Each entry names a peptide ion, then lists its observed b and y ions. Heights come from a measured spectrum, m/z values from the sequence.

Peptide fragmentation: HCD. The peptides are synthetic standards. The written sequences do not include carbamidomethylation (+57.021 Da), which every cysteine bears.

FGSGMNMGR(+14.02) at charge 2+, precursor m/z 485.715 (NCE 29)
(189.13 20%) y(1)
(205.10 44%) b(2)
(246.16 21%) y(2)
(292.13 7%) b(3)
(311.64 7%) y(5)^2
(377.20 16%) y(3)
(383.67 4%) y(7)^2
(491.24 64%) y(4)
(622.28 23%) y(5)
(679.30 61%) y(6)
(766.33 83%) y(7)
(823.35 100%) y(8)

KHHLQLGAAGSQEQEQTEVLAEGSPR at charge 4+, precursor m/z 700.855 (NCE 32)
(175.12 6%) y(1)
(266.16 6%) b(2)
(272.17 16%) y(2)
(308.66 2%) y(6)^2
(322.68 1%) b(5)^2
(359.20 12%) y(3)
(365.20 2%) y(7)^2
(379.23 4%) b(6)^2
(403.22 4%) b(3)
(407.74 3%) b(7)^2
(416.23 64%) y(4)
(443.26 12%) b(8)^2
(453.24 2%) b(13)^3
(478.77 13%) b(9)^2
(495.92 2%) b(14)^3
(507.29 10%) b(10)^2
(516.30 4%) b(4)
(538.94 5%) b(15)^3
(545.27 59%) y(5)
(550.80 11%) b(11)^2
(581.62 2%) b(16)^3
(614.83 20%) b(12)^2
(616.30 100%) y(6)
(644.36 5%) b(5)
(658.33 3%) y(12)^2
(679.35 25%) b(13)^2
(691.34 2%) b(19)^3
(729.39 66%) y(7)
(743.38 25%) b(14)^2
(757.45 4%) b(6)
(807.90 23%) b(15)^2
(814.47 2%) b(7)
(828.46 32%) y(8)
(871.93 18%) b(16)^2
(885.51 6%) b(8)
(922.46 8%) b(17)^2
(956.54 6%) b(9)
(957.50 20%) y(9)
(986.98 34%) b(18)^2
(1013.56 3%) b(10)
(1036.51 24%) b(19)^2
(1058.55 19%) y(10)
(1093.05 3%) b(20)^2
(1100.60 3%) b(11)
(1128.57 2%) b(21)^2
(1186.61 5%) y(11)
(1228.65 2%) b(12)
(1315.65 2%) y(12)
(1357.70 2%) b(13)

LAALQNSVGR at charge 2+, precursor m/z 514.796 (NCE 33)
(175.12 5%) y(1)
(185.13 98%) b(2)
(232.14 16%) y(2)
(256.17 79%) b(3)
(330.67 11%) y(6)^2
(331.21 8%) y(3)
(369.25 6%) b(4)
(387.22 12%) y(7)^2
(418.24 25%) y(4)
(422.74 4%) y(8)^2
(458.25 2%) y(9)^2
(497.31 2%) b(5)
(532.28 65%) y(5)
(660.34 100%) y(6)
(773.43 50%) y(7)
(844.46 85%) y(8)
(915.50 31%) y(9)

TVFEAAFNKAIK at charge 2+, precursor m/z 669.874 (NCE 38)
(147.11 24%) y(1)
(201.12 100%) b(2)
(260.20 11%) y(2)
(331.23 19%) y(3)
(348.19 10%) b(3)
(360.72 3%) y(6)^2
(396.24 3%) y(7)^2
(431.76 6%) y(8)^2
(459.33 23%) y(4)
(477.23 5%) b(4)
(496.28 2%) y(9)^2
(548.27 2%) b(5)
(569.82 3%) y(10)^2
(573.37 22%) y(5)
(619.31 2%) b(6)
(720.44 24%) y(6)
(791.48 23%) y(7)
(862.51 36%) y(8)
(880.42 6%) b(8)
(991.56 18%) y(9)
(1079.55 3%) b(10)
(1138.63 20%) y(10)

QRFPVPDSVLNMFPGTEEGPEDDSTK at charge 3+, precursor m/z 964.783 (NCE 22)
(335.19 2%) y(3)
(432.24 3%) b(3)
(450.22 2%) y(4)
(464.24 2%) b(8)^2
(513.77 7%) b(9)^2
(565.25 2%) y(5)
(570.31 10%) b(10)^2
(627.34 33%) b(11)^2
(628.36 22%) b(5)
(681.29 100%) y(13)^2
(692.86 64%) b(12)^2
(754.82 26%) y(14)^2
(766.39 100%) b(13)^2
(791.34 7%) y(7)
(814.92 7%) b(14)^2
(820.34 3%) y(15)^2
(843.43 3%) b(15)^2
(848.36 14%) y(8)
(877.36 3%) y(16)^2
(893.95 5%) b(16)^2
(933.91 3%) y(17)^2
(958.47 12%) b(17)^2
(977.41 9%) y(9)
(1022.99 7%) b(18)^2
(1026.54 7%) b(9)
(1051.50 3%) b(19)^2
(1106.45 5%) y(10)
(1133.00 9%) y(21)^2
(1139.62 5%) b(10)
(1207.50 2%) y(11)
(1253.66 3%) b(11)
(1264.52 7%) y(12)
(1361.57 88%) y(13)
(1384.70 7%) b(12)
(1508.64 12%) y(14)
(1531.77 19%) b(13)
(1639.68 2%) y(15)
(1753.72 2%) y(16)

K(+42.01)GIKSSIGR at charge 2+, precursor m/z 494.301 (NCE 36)
(175.12 16%) y(1)
(228.13 69%) b(2)
(232.14 9%) y(2)
(324.20 11%) y(6)^2
(341.22 36%) b(3)
(345.22 5%) y(3)
(380.74 3%) y(7)^2
(409.25 13%) y(8)^2
(432.26 20%) y(4)
(519.29 100%) y(5)
(556.35 4%) b(5)
(643.38 4%) b(6)
(647.38 90%) y(6)
(756.46 3%) b(7)
(760.47 28%) y(7)
(813.48 1%) b(8)
(817.49 54%) y(8)